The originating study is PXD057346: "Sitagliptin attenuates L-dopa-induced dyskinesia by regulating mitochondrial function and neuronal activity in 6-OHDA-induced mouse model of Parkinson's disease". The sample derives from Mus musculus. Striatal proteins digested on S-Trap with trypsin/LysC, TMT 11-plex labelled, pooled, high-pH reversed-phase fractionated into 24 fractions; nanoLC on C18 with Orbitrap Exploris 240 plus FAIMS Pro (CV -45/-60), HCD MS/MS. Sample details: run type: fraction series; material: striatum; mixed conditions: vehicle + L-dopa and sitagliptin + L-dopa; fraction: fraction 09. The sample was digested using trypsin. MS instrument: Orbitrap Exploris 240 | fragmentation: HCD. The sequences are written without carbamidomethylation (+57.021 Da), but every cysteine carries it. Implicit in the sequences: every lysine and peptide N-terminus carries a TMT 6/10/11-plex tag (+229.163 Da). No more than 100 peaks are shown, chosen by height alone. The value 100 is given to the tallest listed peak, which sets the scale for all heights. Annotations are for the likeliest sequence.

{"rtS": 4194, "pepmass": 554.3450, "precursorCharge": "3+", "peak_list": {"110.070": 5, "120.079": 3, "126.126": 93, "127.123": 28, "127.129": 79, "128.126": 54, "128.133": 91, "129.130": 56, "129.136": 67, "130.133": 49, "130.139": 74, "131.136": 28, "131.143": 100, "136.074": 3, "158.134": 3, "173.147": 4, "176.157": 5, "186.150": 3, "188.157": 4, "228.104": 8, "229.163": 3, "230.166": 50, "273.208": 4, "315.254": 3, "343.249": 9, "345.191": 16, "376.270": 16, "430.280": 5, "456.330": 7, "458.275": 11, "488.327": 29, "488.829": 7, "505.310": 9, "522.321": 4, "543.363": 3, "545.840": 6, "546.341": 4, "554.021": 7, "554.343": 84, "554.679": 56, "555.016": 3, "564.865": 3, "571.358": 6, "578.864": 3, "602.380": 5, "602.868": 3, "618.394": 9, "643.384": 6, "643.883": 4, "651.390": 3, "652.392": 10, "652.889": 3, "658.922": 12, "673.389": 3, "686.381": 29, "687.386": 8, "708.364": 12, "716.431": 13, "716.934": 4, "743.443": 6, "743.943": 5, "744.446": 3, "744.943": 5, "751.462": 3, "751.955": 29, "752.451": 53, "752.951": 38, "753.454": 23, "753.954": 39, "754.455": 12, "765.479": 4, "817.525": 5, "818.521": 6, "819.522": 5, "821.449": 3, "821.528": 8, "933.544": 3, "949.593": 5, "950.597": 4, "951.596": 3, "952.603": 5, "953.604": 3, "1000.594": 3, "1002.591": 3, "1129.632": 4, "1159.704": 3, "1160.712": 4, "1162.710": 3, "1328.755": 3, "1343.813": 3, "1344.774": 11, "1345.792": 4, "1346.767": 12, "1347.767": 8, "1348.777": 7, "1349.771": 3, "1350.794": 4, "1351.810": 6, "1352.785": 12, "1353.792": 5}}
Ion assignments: 376.270 y1, 505.310 y2, 618.394 y3, 488.327 y4 2+, 545.840 y5 2+, 602.380 y6 2+, 658.922 y7 2+, 345.191 b1, 458.275 b2, 571.358 b3, 686.381 b4, 522.321 b5 2+, 578.864 b6 2+, 643.384 b7 2+, 430.280 a2, 543.363 a3, 554.343 prec 3+, 230.166 intact tag, 126.126 reporter ion, 127.123 reporter ion, 127.129 reporter ion, 128.126 reporter ion, 128.133 reporter ion, 129.130 reporter ion, 129.136 reporter ion, 130.133 reporter ion, 130.139 reporter ion, 131.136 reporter ion, 131.143 reporter ion, 488.829 y4 2+ isotope, 546.341 y5 2+ isotope, 554.679 prec 3+ isotope, 555.016 prec 3+ 2nd isotope, 643.883 b7 2+ isotope, 687.386 b4 isotope
First choice: DLLDKLEK - confident, 99%
Theoretical neutral mass: 1660.0380 Da | Mass error: -14.9 ppm | Intensity explained: 69% | Bond coverage: 7 of 7 | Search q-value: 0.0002 | Source protein: Protein strawberry notch homolog 1 (Sbno1, Q689Z5) | Precursor neutral mass: 1660.013 Da